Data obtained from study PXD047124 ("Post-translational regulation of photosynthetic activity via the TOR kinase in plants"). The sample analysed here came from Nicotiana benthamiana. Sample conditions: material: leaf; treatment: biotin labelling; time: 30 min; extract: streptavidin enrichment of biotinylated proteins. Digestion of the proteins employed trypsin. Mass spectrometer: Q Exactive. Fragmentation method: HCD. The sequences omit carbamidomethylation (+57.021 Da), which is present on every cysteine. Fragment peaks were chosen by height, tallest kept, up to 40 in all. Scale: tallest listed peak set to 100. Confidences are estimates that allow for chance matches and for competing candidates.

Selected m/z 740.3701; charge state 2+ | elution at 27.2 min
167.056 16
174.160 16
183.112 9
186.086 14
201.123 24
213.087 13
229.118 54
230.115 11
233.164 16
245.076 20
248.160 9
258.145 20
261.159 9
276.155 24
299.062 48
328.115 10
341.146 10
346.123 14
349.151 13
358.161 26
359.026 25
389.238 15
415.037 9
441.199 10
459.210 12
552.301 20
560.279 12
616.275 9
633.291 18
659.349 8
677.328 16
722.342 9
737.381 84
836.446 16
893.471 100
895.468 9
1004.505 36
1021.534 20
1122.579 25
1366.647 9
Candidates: no confident match
Precursor neutral mass: 1478.726 Da